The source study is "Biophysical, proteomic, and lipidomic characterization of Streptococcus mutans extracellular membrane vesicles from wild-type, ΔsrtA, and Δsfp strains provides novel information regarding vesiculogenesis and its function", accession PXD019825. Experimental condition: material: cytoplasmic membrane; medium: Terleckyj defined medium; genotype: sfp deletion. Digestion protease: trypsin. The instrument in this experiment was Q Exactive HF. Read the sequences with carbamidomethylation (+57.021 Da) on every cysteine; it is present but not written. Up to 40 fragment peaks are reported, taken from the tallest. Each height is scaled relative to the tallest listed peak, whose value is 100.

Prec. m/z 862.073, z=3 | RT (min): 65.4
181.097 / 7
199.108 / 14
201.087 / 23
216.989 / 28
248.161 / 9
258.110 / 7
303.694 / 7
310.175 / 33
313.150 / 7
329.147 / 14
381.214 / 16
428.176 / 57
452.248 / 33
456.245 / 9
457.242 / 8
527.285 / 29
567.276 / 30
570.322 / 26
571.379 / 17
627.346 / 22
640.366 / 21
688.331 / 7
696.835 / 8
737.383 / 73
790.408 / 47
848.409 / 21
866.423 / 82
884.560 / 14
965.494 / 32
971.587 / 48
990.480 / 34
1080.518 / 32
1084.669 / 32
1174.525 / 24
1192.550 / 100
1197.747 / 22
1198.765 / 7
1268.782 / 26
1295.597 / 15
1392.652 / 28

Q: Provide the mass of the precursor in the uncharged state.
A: 2583.197 Da = 3 × (m/z − 1.00728).

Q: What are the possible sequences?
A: KAQELGYAESDPTNDVEGIDAAYK
Est. probability: 99%

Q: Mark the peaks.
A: 181.097: int PT-H2O, 199.108: int PT, 201.087: int AE, 258.110: int QE, 310.175: y(2), 313.150: int PTN, 329.147: int AQE, 381.214: y(3), 428.176: int DPTN, 452.248: y(4), 457.242: b(4), 567.276: y(5), 570.322: b(5), 627.346: b(6), 688.331: y(13)-NH3++, 696.835: y(13)++, 737.383: y(7), 790.408: b(7), 848.409: y(8)-H2O, 866.423: y(8), 965.494: y(9), 990.480: b(9), 1080.518: y(10), 1174.525: b(11)-H2O, 1192.550: b(11), 1295.597: y(12), 1392.652: y(13)